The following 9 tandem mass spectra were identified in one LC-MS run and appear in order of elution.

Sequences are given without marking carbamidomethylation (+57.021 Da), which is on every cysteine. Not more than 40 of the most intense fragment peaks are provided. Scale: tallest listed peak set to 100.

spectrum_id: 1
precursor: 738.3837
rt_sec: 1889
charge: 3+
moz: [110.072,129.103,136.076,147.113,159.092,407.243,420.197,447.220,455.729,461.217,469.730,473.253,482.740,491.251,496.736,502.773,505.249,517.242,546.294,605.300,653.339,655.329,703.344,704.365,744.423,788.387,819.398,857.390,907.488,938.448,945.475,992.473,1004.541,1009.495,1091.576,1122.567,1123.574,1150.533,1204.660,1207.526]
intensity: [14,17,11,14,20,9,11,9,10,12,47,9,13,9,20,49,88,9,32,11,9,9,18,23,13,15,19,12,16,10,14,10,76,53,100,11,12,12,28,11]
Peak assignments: 147.113 (y1), 744.423 (y6), 907.488 (y7), 1004.541 (y8), 502.773 (y8^2), 1091.576 (y9), 546.294 (y9^2), 1204.660 (y10), 407.243 (b4), 653.339 (b6), 938.448 (b9), 469.730 (b9^2), 1009.495 (b10), 505.249 (b10^2), 1122.567 (b11), 605.300 (b12^2), 129.103 (y1-18), 461.217 (b9-17^2), 992.473 (b10-17), 496.736 (b10-17^2), 517.242 (internal-PYQQ), 110.072 (immonium H), 136.076 (immonium Y), 1123.574 (b11 13C)
Sequences that fit:
  LGHVVM[Oxidation]GNNAISPYQQVIEK [90%]

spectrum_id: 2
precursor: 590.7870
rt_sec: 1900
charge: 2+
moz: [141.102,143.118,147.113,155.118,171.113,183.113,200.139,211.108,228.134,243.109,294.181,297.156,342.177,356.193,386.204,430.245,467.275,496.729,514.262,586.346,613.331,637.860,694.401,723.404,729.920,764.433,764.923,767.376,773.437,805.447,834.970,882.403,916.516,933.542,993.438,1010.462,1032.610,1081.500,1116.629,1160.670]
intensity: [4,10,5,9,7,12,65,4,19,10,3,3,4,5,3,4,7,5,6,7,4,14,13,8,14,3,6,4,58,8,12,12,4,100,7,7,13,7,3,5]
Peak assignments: 147.113 (y1), 294.181 (y2), 767.376 (y6), 882.403 (y7), 1010.462 (y8), 1081.500 (y9), 171.113 (b2), 993.438 (y8-17), 496.729 (y8-18^2), 143.118 (a2)
Sequences that fit:
  VAQDNMDLFK [90%]
Apparently also in the isolation window: NLSAINQVPLHRPWK (3+), giving 228.134 (b2), 386.204 (b4), 430.245 (y3), 586.346 (y4), 613.331 (b6), 723.404 (y5), 933.542 (y7), 1032.610 (y8), 1160.670 (y9)

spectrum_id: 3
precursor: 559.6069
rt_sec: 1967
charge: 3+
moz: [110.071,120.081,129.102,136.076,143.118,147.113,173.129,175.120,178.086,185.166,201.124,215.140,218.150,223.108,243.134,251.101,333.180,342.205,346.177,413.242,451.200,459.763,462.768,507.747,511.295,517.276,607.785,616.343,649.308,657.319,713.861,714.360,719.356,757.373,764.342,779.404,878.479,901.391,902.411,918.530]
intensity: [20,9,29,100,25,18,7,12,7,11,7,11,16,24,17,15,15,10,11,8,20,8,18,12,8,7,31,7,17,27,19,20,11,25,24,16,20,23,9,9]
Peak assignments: 175.120 (y1), 649.308 (y6), 764.342 (y7), 901.391 (y8), 451.200 (y8^2), 507.747 (y9^2), 607.785 (y11^2), 657.319 (y12^2), 713.861 (y13^2), 757.373 (y14^2), 251.101 (b2), 346.177 (b3-18), 223.108 (a2), 173.129 (internal-SL-28), 201.124 (internal-SL), 215.140 (internal-EL-28), 243.134 (internal-EL), 413.242 (internal-LVAE), 110.071 (immonium H), 136.076 (immonium Y), 714.360 (y13^2 13C)
Sequences that fit:
  YSLVAELHDGGVCTR [99%]

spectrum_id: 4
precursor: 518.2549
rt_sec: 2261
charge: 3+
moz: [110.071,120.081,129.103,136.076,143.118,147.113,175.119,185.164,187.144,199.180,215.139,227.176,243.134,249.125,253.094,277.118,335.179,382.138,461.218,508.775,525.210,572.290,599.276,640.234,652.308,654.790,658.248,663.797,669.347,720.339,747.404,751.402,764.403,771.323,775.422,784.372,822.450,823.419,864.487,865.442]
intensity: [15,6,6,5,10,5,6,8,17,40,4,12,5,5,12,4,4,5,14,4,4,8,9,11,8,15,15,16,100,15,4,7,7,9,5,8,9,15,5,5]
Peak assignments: 175.119 (y1), 572.290 (y4), 669.347 (y5), 335.179 (y5^2), 784.372 (y6), 461.218 (y7^2), 599.276 (y9^2), 663.797 (y10^2), 720.339 (y11^2), 227.176 (b2), 654.790 (y10-18^2), 199.180 (a2), 215.139 (internal-LE-28), 243.134 (internal-LE), 249.125 (internal-EF-28), 253.094 (internal-HD), 277.118 (internal-EF), 382.138 (internal-EHD), 110.071 (immonium H), 120.081 (immonium F)
Sequences that fit:
  LLEFEHDPPNWR [99%]

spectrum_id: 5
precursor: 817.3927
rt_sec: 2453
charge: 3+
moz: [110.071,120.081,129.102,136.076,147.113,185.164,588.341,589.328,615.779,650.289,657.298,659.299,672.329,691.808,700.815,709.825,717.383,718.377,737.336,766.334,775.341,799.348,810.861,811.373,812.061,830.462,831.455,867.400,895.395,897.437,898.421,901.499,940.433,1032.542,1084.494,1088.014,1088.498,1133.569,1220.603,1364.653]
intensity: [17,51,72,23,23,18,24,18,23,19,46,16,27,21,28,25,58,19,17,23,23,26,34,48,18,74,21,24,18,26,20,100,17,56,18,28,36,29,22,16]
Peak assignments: 147.113 (y1), 588.341 (y5), 717.383 (y6), 830.462 (y7), 901.499 (y8), 1032.542 (y9), 1133.569 (y10), 1220.603 (y11), 1364.653 (y13), 897.437 (y17^2), 657.298 (b5), 811.373 (b7), 615.779 (b11^2), 659.299 (b12^2), 709.825 (b13^2), 775.341 (b14^2), 810.861 (b15^2), 867.400 (b16^2), 1088.014 (b20^2), 129.102 (y1-18), 737.336 (b6-17), 650.289 (b12-18^2), 700.815 (b13-18^2), 766.334 (b14-18^2), 110.071 (immonium H), 120.081 (immonium F)
Sequences that fit:
  FKEDHPGQFGSSTMALEQALEK [99%]

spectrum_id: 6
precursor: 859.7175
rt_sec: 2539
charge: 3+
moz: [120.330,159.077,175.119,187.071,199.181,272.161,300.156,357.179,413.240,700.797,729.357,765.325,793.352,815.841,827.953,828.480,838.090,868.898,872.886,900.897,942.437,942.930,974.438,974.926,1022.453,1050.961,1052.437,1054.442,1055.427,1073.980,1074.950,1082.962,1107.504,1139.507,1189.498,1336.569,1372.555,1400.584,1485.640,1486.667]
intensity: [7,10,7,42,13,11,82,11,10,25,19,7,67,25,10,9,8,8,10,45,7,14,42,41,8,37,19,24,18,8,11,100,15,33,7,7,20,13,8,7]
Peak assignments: 175.119 (y1), 793.352 (y7), 1052.437 (y10), 1189.498 (y11), 1400.584 (y13), 700.797 (y13^2), 765.325 (y14^2), 815.841 (y15^2), 900.897 (y17^2), 974.438 (y18^2), 1054.442 (y19^2), 1082.962 (y20^2), 1139.507 (y21^2), 187.071 (b2), 300.156 (b3), 413.240 (b4), 729.357 (y7-64), 868.898 (y17-64^2), 942.437 (y18-64^2), 1022.453 (y19-64^2), 1050.961 (y20-64^2), 1107.504 (y21-64^2), 159.077 (a2), 272.161 (a3)
Sequences that fit:
  GEILGCFGLTEPNHGSDPSGM[Oxidation]ETR [99%]

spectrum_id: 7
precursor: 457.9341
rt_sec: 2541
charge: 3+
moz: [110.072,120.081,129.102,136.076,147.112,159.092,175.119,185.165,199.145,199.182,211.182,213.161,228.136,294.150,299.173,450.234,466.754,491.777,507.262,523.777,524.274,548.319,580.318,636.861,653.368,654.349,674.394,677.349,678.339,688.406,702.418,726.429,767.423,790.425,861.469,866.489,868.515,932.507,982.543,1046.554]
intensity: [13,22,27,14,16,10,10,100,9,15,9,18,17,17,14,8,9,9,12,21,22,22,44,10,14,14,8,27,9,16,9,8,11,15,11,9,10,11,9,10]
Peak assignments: 147.112 (y1), 294.150 (y2), 653.368 (y5), 790.425 (y6), 861.469 (y7), 932.507 (y8), 466.754 (y8^2), 1046.554 (y9), 523.777 (y9^2), 580.318 (y10^2), 636.861 (y11^2), 213.161 (b2), 866.489 (b8), 129.102 (y1-18), 726.429 (y6-64), 982.543 (y9-64), 491.777 (y9-64^2), 548.319 (y10-64^2), 185.165 (a2), 228.136 (internal-IN), 299.173 (internal-INA), 507.262 (internal-FLVM[Oxidation]), 110.072 (immonium H), 120.081 (immonium F), 524.274 (y9^2 13C)
Sequences that fit:
  VIINAAHFLVM[Oxidation]K [99%]

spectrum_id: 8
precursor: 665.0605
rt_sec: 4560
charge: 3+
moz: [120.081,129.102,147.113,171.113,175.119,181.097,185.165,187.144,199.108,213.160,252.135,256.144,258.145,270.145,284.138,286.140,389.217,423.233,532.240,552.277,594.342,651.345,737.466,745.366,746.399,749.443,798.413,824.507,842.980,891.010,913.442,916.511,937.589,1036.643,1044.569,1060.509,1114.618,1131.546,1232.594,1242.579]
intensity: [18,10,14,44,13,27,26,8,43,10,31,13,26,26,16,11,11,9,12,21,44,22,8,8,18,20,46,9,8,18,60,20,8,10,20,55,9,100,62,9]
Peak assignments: 147.113 (y1), 737.466 (y6), 937.589 (y8), 1036.643 (y9), 749.443 (y13^2), 891.010 (y15^2), 594.342 (y15^3), 213.160 (b2), 129.102 (y1-18), 185.165 (a2)
Sequences that fit:
  LVPWYQAVVLSHQLVLK [90%]

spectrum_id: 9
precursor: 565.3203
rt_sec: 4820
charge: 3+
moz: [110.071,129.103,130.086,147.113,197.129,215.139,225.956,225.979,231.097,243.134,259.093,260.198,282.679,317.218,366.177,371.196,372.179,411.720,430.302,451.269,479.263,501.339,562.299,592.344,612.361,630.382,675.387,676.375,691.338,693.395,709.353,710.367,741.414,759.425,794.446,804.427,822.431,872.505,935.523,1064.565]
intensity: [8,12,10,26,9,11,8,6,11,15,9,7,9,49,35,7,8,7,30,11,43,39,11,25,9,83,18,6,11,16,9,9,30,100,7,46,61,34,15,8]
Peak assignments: 147.113 (y1), 260.198 (y2), 317.218 (y3), 430.302 (y4), 501.339 (y5), 630.382 (y6), 759.425 (y7), 872.505 (y8), 366.177 (b3), 479.263 (b4), 592.344 (b5), 693.395 (b6), 822.431 (b7), 411.720 (b7^2), 935.523 (b8), 1064.565 (b9), 129.103 (y1-18), 130.086 (y1-17), 741.414 (y7-18), 675.387 (b6-18), 804.427 (b7-18), 451.269 (a4), 794.446 (a7), 197.129 (internal-LT-18), 215.139 (internal-LT), 231.097 (internal-TE), 243.134 (internal-EL), 259.093 (internal-EE), 372.179 (internal-ELE), 110.071 (immonium H)
Sequences that fit:
  IDHILTELEEALGLK [99%]

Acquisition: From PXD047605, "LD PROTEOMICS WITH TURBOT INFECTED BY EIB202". The sample is from Scophthalmus maximus. Recorded for this sample: material: liver lipid droplets; time: 48 hours post-injection; treatment: PBS injection (control). The peptides result from digestion with trypsin. Mass spectrometer Q Exactive HF, fragmentation HCD.